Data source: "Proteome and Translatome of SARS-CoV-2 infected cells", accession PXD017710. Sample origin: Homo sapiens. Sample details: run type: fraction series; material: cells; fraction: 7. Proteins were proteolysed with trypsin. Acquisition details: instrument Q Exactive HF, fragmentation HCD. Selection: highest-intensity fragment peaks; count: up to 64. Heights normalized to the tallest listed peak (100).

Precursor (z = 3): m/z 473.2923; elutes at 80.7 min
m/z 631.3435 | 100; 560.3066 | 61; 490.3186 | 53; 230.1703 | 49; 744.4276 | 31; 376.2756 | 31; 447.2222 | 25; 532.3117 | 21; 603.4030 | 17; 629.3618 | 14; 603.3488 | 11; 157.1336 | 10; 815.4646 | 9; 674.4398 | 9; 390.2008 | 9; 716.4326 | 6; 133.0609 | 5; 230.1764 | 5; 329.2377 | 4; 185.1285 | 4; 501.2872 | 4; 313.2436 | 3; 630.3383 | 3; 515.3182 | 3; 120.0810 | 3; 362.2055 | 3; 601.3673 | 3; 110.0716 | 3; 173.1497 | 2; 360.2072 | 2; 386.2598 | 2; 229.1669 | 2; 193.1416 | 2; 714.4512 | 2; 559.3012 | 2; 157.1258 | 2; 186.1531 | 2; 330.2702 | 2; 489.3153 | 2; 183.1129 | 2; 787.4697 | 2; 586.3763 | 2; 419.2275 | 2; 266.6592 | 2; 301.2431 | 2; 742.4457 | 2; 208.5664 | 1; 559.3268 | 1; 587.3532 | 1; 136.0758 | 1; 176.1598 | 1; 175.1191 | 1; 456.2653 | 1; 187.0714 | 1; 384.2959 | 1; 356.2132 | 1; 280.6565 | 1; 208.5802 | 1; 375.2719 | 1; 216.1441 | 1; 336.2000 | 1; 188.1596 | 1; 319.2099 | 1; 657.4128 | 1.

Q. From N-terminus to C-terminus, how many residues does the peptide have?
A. 9 residues in total.

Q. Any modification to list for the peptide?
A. Yes, report a TMT 6/10/11-plex tag on the N-terminus, carbamidomethylation on C1 and a TMT 6/10/11-plex tag on K9.

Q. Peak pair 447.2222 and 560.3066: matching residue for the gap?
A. Taking the difference yields 113.0844, in agreement with leucine or isoleucine (L/I), residue mass 113.0841.

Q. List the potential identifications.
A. [+229.1629]-C[+57.0215]GLALALNK[+229.1629]
Assignment confidence: 0.99

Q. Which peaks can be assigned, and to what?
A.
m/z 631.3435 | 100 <b(4)+>; 560.3066 | 61 <b(3)+>; 490.3186 | 53 <y(2)+>; 230.1703 | 49 <intact tag>; 744.4276 | 31 <b(5)+>; 376.2756 | 31 <y(1)+>; 447.2222 | 25 <b(2)+>; 532.3117 | 21 <a(3)+>; 603.4030 | 17 <y(3)+>; 629.3618 | 14 <?>; 603.3488 | 11 <a(4)+>; 157.1336 | 10 <int(LA-CO)>; 815.4646 | 9 <b(6)+>; 674.4398 | 9 <y(4)+>; 390.2008 | 9 <b(1)+>; 716.4326 | 6 <a(5)+>; 133.0609 | 5 <?>; 230.1764 | 5 <?>; 329.2377 | 4 <?>; 185.1285 | 4 <int(LA)>; 501.2872 | 4 <?>; 313.2436 | 3 <?>; 630.3383 | 3 <?>; 515.3182 | 3 <?>; 120.0810 | 3 <?>; 362.2055 | 3 <a(1)+>; 601.3673 | 3 <?>; 110.0716 | 3 <?>; 173.1497 | 2 <?>; 360.2072 | 2 <?>; 386.2598 | 2 <?>; 229.1669 | 2 <?>; 193.1416 | 2 <?>; 714.4512 | 2 <?>; 559.3012 | 2 <?>; 157.1258 | 2 <?>; 186.1531 | 2 <?>; 330.2702 | 2 <?>; 489.3153 | 2 <?>; 183.1129 | 2 <?>; 787.4697 | 2 <a(6)+>; 586.3763 | 2 <y(3)-NH3+>; 419.2275 | 2 <a(2)+>; 266.6592 | 2 <?>; 301.2431 | 2 <?>; 742.4457 | 2 <?>; 208.5664 | 1 <?>; 559.3268 | 1 <?>; 587.3532 | 1 <?>; 136.0758 | 1 <?>; 176.1598 | 1 <?>; 175.1191 | 1 <?>; 456.2653 | 1 <?>; 187.0714 | 1 <?>; 384.2959 | 1 <?>; 356.2132 | 1 <?>; 280.6565 | 1 <?>; 208.5802 | 1 <?>; 375.2719 | 1 <?>; 216.1441 | 1 <?>; 336.2000 | 1 <?>; 188.1596 | 1 <?>; 319.2099 | 1 <?>; 657.4128 | 1 <y(4)-NH3+>.